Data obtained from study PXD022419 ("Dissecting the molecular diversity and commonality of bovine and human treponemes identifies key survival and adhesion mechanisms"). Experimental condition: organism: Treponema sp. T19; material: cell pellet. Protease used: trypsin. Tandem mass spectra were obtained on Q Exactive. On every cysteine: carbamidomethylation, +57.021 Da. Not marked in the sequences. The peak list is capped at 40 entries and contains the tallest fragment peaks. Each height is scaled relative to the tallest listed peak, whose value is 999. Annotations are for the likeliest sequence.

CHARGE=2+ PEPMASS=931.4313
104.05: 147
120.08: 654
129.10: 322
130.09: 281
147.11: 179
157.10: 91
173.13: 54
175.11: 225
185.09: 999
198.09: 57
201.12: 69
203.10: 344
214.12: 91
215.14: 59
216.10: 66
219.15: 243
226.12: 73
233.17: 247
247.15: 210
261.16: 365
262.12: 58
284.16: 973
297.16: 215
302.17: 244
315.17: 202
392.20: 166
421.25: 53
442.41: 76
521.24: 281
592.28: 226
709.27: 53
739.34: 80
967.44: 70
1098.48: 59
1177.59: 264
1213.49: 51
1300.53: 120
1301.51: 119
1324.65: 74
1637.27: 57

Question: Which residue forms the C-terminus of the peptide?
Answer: Lysine, i.e. K.

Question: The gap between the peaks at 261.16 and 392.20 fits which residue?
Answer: A gap of 131.04 fits methionine (M), residue mass 131.04.

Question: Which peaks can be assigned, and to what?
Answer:
104.05,immonium M
120.08,immonium F
129.10,y1-H2O
130.09,y1-NH3
147.11,y1
173.13,TV-CO internal
175.11,a2
185.09,b2-H2O
201.12,TV internal
203.10,b2
219.15,VF-CO internal
247.15,VF internal
261.16,y2
262.12,NF internal
284.16,b3-H2O
302.17,b3
392.20,y3
521.24,y4
592.28,y5
739.34,y6
967.44,y8
1098.48,y9
1213.49,y10
1300.53,y11

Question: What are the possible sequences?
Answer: TTVFLSDMNNFAEMNK
Certainty: 99%
Also possible: nothing close